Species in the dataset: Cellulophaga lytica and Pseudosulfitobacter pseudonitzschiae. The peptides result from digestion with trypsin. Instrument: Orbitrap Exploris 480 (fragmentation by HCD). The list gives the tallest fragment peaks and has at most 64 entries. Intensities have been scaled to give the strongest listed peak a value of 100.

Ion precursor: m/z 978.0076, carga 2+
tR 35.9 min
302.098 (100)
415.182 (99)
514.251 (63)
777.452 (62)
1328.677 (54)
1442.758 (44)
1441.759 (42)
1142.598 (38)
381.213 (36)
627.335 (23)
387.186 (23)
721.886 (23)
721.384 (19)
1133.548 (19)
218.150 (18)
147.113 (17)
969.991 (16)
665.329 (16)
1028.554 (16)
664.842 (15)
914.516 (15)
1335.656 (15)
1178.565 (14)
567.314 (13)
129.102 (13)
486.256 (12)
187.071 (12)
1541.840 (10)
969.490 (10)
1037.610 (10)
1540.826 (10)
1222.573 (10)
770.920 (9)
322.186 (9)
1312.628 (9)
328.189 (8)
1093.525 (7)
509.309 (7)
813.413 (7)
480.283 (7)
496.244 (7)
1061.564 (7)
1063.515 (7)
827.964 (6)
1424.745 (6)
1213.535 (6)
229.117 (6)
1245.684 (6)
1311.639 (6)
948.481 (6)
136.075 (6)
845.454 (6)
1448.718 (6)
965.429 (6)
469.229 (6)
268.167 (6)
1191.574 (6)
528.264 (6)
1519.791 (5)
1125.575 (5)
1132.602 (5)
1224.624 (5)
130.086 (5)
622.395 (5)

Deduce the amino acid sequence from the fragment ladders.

Precursor neutral mass is 1954.001 Da (m/z 978.0076, charge state 2+).

y ions in order from the C-terminus, measured from water plus a proton (19.018):
y1 147.113: +128.095 = K
y2 218.150: +71.037 = A
y3 381.213: +163.063 = Y
y4 480.283: +99.070 = V
y5 567.314: +87.031 = S
y7 777.452: +210.138 = perhaps L/I + P (order unknown)
y8 914.516: +137.064 = H
y9 1028.554: +114.038 = N
y10 1142.598: +114.044 = N
y11 1328.677: +186.079 = W
y12 1441.759: +113.082 = L/I
y13 1540.826: +99.067 = V
Interval from the last y ion to the full peptide (MH+): 414.18 = a gap of unknown composition

We read the b series from the N-terminus, starting from a proton (1.007):
b 187.071: +186.064 = perhaps W, or A + D, or E + G (order unknown)
b 302.098: +115.027 = D
b 415.182: +113.084 = L/I
b 514.251: +99.069 = V
b 627.335: +113.084 = L/I
b 813.413: +186.078 = W
b 1178.565: +365.152 = a gap of unknown composition

Partial sequence: [186.064 Da]DLVLWNNH[210.138 Da]SVYAK. L = Leu or Ile.

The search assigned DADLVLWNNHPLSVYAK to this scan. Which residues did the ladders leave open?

The gap of 186.064 is DA, calculated 186.064.
The gap of 210.138 is PL, calculated 210.137.
The peptide's calculated mass is 1953.995 Da.

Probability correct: 0.99
Fragment ions: 129.102 -> y1-H2O+, 130.086 -> y1-NH3+, 136.075 -> immonium Y, 147.113 -> y1+, 187.071 -> b2+, 218.150 -> y2+, 229.117 -> internal-DL, 302.098 -> b3+, 328.189 -> internal-DLV, 381.213 -> y3+, 387.186 -> a4+, 415.182 -> b4+, 480.283 -> y4+, 486.256 -> a5+, 496.244 -> b5-H2O+, 514.251 -> b5+, 567.314 -> y5+, 627.335 -> b6+, 664.842 -> y11++, 721.384 -> y12++, 721.886 -> y12++ 13C, 770.920 -> y13++, 777.452 -> y7+, 813.413 -> b7+, 914.516 -> y8+, 969.490 -> precursor-NH3++, 969.991 -> precursor-NH3++ 13C, 1028.554 -> y9+, 1125.575 -> y10-NH3+, 1142.598 -> y10+, 1178.565 -> b10+, 1311.639 -> y11-NH3+, 1328.677 -> y11+, 1424.745 -> y12-NH3+, 1441.759 -> y12+, 1442.758 -> y12+ 13C, 1540.826 -> y13+, 1541.840 -> y13+ 13C